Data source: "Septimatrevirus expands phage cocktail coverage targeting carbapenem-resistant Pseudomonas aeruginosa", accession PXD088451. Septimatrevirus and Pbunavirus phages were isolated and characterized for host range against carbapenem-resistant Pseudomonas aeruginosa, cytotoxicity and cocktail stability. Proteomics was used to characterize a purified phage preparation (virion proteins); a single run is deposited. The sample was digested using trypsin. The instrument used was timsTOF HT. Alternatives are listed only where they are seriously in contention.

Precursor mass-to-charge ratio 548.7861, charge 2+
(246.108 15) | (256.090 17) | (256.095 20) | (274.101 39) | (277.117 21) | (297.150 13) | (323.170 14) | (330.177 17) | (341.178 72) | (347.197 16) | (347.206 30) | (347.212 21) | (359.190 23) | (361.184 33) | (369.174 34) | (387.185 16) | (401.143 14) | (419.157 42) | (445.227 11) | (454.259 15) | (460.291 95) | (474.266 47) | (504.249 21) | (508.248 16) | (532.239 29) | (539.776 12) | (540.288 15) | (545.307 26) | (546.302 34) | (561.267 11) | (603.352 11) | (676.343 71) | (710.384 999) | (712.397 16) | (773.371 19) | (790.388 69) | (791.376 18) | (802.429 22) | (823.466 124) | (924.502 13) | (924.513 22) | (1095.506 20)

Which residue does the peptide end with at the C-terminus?
R = arginine.

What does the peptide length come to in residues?
It has 10 residues.

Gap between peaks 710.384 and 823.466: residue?
Subtraction gives 113.082, which matches the residue mass of leucine or isoleucine (L/I) (113.084).

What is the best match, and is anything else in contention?
#1 GDTLYSIATR - confident, 99%

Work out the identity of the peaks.
- 710.384: y6
- 823.466: y7
- 460.291: y4
- 274.101: b3
- 369.174: b4-H2O
- 347.206: y3
- 532.239: b5-H2O
- 359.190: a4
- 924.513: y8
- 256.095: b3-H2O
- 330.177: y3-NH3
- 387.185: b4
- 246.108: a3
- 539.776: precursor-H2O++

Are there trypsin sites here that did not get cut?
No, none.

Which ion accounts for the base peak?
That peak, m/z 710.384, is y6: the last 6 residues (YSIATR), charge 1+.

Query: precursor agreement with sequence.
Using the theoretical m/z of 548.7853, one obtains an error of +1.5 ppm.